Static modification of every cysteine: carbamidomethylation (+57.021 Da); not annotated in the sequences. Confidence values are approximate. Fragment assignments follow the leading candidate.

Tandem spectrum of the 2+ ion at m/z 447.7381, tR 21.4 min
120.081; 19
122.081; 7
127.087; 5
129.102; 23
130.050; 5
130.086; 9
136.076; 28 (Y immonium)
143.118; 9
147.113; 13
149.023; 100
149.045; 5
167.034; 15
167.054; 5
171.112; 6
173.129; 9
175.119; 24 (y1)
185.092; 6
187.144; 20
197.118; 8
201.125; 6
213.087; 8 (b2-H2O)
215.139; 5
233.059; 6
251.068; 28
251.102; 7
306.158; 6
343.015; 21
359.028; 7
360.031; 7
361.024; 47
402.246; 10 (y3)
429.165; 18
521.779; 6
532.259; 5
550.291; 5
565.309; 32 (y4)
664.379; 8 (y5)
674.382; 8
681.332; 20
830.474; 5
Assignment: ETVYNLR
Estimated confidence: confident
Mods: none; Elemental formula: C39H63N11O13; Theoretical neutral mass: 893.4607 Da; Precursor mass error: +1.1 ppm; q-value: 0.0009; Protein: Golgi integral membrane protein 4 (GOLIM4, O00461); Location: 173-179; Organism: Homo sapiens; Precursor neutral mass: 893.462 Da; Order not shown by the fragments: E1-T2, N5-L6

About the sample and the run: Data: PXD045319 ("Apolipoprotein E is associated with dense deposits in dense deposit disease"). This one is from Homo sapiens. Sample details: material: laser-microdissected glomeruli (FFPE kidney biopsy). Proteolysis was carried out with trypsin.